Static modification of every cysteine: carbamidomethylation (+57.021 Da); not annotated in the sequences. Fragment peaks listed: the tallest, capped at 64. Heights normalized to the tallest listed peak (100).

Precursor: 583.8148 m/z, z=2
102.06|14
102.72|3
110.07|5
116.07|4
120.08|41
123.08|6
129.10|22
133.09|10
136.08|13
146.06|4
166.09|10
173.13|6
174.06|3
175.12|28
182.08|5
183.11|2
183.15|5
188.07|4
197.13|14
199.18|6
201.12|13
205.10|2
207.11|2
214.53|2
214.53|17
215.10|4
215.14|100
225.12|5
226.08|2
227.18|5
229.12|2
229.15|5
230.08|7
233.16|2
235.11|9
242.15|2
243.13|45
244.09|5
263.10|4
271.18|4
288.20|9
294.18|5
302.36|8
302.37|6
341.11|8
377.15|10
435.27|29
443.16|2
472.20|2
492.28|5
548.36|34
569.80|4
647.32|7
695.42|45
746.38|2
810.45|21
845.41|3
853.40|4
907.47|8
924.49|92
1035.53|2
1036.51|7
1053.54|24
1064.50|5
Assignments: 102.06 -> imm E, 120.08 -> imm F, 175.12 -> y1, 215.14 -> a2, 225.12 -> b2-H2O, 226.08 -> int(EN-H2O), 230.08 -> int(ND), 235.11 -> int(DF-CO), 243.13 -> b2, 244.09 -> int(EN), 263.10 -> int(DF), 271.18 -> y2-NH3, 288.20 -> y2, 377.15 -> int(NDF), 435.27 -> y3, 472.20 -> b4, 548.36 -> y4, 695.42 -> y5, 810.45 -> y6, 907.47 -> y7-NH3, 924.49 -> y7, 1035.53 -> y8-H2O, 1036.51 -> y8-NH3, 1053.54 -> y8
Ranking:
  LENDFLFLR 99%
Calculated monoisotopic mass: 1165.6132 Da; Measured neutral mass: 1165.615 Da; Order not shown by the fragments: none

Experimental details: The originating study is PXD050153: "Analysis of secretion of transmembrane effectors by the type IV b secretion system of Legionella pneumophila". Taxonomy: Legionella pneumophila. Digestion protease: trypsin. Note that the data were acquired on Q Exactive with HCD fragmentation.